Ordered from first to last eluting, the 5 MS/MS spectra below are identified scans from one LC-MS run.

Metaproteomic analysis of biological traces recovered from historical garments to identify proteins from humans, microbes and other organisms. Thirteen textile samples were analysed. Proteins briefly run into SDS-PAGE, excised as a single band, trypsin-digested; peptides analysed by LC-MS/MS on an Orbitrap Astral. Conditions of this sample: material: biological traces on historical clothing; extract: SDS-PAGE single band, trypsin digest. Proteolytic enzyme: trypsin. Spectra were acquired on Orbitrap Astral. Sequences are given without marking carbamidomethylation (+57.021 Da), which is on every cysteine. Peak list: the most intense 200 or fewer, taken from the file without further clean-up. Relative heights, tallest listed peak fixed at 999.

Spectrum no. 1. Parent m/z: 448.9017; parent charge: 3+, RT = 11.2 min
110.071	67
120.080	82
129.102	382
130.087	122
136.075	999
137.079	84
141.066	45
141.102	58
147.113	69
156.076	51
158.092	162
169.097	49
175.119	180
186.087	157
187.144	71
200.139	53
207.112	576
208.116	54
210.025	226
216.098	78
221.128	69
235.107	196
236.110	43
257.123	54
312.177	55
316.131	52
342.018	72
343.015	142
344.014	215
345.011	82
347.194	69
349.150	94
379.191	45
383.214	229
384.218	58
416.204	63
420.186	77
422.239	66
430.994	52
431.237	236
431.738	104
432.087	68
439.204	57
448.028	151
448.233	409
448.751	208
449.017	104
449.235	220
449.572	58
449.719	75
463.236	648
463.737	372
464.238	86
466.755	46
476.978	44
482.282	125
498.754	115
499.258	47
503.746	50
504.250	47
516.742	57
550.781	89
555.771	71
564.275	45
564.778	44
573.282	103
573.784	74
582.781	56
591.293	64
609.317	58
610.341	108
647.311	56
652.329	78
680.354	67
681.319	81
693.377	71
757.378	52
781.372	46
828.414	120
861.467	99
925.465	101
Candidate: AKINHETEGFAK
Match confidence: very likely
Alternatives: none close
Monoisotopic mass: 1343.6834 Da
Error: -0.1 ppm
Matched intensity: 13%
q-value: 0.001
Stretches of unproven order: A1-K2, N4-H5, T7-E8, G9-F10
Annotation: 147.113 -> y(1)+, 422.239 -> y(4)+, 652.329 -> y(6)+, 781.372 -> y(7)+, 516.742 -> y(9)++, 573.282 -> y(10)++, 200.139 -> b(2)+, 564.275 -> b(10)++, 129.102 -> y(1)-H2O+, 130.087 -> y(1)-NH3+, 110.071 -> imm(H), 120.080 -> imm(F), 564.778 -> b(10)++ iso1, 573.784 -> y(10)++ iso1
Likely also present: YANAPAM(ox)QVAHR [z=3] - 175.119 -> y(1)+, 235.107 -> b(2)+, 312.177 -> y(2)+, 349.150 -> b(3)+, 383.214 -> y(3)+, 420.186 -> b(4)+, 482.282 -> y(4)+, 610.341 -> y(5)+, 757.378 -> y(6)+, 828.414 -> y(7)+, 925.465 -> y(8)+

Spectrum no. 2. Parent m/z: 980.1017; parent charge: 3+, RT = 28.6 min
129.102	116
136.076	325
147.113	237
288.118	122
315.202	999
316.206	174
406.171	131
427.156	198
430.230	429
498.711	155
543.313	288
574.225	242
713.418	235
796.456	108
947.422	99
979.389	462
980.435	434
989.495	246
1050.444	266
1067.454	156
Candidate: QGSGNFGYNAATGEYGDM(ox)IEM(ox)GILDPAK
Match confidence: very likely
Alternatives: none close
Monoisotopic mass: 2937.2797 Da
Error: +1.2 ppm
Matched intensity: 74%
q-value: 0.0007
Stretches of unproven order: Q1-A11, T12-I19, E20-M21, G22-I23, P26-A27
Annotation: 147.113 -> y(1)+, 315.202 -> y(3)+, 430.230 -> y(4)+, 543.313 -> y(5)+, 713.418 -> y(7)+, 989.495 -> y(9)+, 1067.454 -> b(11)+, 129.102 -> y(1)-H2O+, 796.456 -> y(8)-CH4SO+, 427.156 -> b(5)-NH3+, 574.225 -> b(6)-NH3+, 288.118 -> internal TGE, 406.171 -> internal SGNF, 136.076 -> imm(Y), 316.206 -> y(3)+ iso1

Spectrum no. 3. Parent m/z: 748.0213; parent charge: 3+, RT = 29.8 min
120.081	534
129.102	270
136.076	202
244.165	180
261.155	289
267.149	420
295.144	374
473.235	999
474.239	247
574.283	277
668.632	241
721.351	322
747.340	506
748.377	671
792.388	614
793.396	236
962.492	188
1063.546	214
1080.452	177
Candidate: FFVGPNECEVTGIAFTPDNK
Match confidence: very likely
Alternatives: none close
Monoisotopic mass: 2241.0412 Da
Error: +0.4 ppm
Matched intensity: 74%
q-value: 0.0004
Stretches of unproven order: V3-E9, G12-I13, P17-D18, N19-K20
Annotation: 261.155 -> y(2)+, 473.235 -> y(4)+, 574.283 -> y(5)+, 721.351 -> y(6)+, 792.388 -> y(7)+, 962.492 -> y(9)+, 1063.546 -> y(10)+, 295.144 -> b(2)+, 1080.452 -> b(9)+, 129.102 -> y(1)-H2O+, 267.149 -> a(2)+, 120.081 -> imm(F), 474.239 -> y(4)+ iso1, 793.396 -> y(7)+ iso1

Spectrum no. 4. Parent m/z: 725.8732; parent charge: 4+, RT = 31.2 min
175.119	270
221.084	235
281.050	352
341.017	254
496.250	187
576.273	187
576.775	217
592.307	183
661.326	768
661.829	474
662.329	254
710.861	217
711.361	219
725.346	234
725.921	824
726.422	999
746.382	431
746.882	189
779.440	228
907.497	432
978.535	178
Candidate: HGASREEIAEALGVAVAM(ox)NAGAALVYSAR
Match confidence: very likely
Alternatives: none close
Monoisotopic mass: 2899.4610 Da
Error: +0.9 ppm
Matched intensity: 58%
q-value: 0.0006
Stretches of unproven order: H1-A11, L12-G13, V16-N19, G21-A22, A23-V25, Y26-A28
Annotation: 175.119 -> y(1)+, 496.250 -> y(4)+, 779.440 -> y(7)+, 907.497 -> y(9)+, 978.535 -> y(10)+, 576.273 -> b(11)++, 661.326 -> b(13)++, 710.861 -> b(14)++, 746.382 -> b(15)++, 576.775 -> b(11)++ iso1, 661.829 -> b(13)++ iso1, 662.329 -> b(13)++ iso2, 711.361 -> b(14)++ iso1, 746.882 -> b(15)++ iso1

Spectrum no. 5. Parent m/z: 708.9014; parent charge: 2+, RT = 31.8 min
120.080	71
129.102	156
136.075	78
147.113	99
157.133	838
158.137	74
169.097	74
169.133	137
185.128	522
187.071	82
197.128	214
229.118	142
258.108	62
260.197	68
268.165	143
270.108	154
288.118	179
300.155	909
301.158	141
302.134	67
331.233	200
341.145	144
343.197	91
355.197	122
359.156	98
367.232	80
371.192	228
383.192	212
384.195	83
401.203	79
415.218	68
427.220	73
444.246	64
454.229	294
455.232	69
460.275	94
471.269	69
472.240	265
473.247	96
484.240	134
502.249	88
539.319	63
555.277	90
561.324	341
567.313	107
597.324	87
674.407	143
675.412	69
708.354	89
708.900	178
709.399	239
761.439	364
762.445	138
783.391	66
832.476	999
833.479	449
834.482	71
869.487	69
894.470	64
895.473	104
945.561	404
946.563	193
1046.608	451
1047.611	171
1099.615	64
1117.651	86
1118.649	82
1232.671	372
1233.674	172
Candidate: ALDAVIESVTSALK
Match confidence: very likely
Alternatives: none close
Monoisotopic mass: 1415.7872 Da
Error: +0.8 ppm
Matched intensity: 40%
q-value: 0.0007
Stretches of unproven order: A1-L2, V5-S11
Annotation: 147.113 -> y(1)+, 260.197 -> y(2)+, 331.233 -> y(3)+, 1046.608 -> y(10)+, 1117.651 -> y(11)+, 1232.671 -> y(12)+, 185.128 -> b(2)+, 300.155 -> b(3)+, 371.192 -> b(4)+, 129.102 -> y(1)-H2O+, 157.133 -> a(2)+, 343.197 -> a(4)+, 708.900 -> parent++, 158.137 -> a(2)+ iso1, 301.158 -> b(3)+ iso1, 709.399 -> parent++ iso1, 1047.611 -> y(10)+ iso1, 1118.649 -> y(11)+ iso1, 1233.674 -> y(12)+ iso1